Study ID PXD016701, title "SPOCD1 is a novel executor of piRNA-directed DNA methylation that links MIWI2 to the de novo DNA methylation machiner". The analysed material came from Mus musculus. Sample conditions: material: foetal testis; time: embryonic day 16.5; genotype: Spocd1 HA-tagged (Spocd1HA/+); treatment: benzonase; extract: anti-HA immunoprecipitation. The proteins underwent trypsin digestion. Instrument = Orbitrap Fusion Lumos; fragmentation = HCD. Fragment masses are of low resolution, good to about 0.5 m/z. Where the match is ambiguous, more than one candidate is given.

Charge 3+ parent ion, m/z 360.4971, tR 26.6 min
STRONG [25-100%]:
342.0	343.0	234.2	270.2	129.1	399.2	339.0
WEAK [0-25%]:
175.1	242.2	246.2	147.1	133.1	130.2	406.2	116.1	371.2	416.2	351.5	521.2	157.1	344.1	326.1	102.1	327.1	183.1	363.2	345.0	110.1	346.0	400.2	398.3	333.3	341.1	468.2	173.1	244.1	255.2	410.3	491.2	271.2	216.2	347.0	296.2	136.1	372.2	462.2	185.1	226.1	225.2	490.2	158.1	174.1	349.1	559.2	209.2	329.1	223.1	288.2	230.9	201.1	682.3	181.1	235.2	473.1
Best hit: RIEC(+57.02)DGDSK, 99%
Theoretical neutral mass: 1078.4713 Da; Bonds covered: 8 of 8; Measured neutral mass: 1078.469 Da; Order taken from the database: none
Annotation: 129.1 = a1 or y1-H2O, 147.1 = y1, 175.1 = y3++, 216.2 = y2-H2O, 234.2 = y2, 242.2 = a2, 270.2 = b2, 341.1 = y6++, 349.1 = y3, 371.2 = a3, 399.2 = b3, 400.2 = b3 isotope, 406.2 = y4, 462.2 = y8++, 521.2 = y5, 559.2 = b4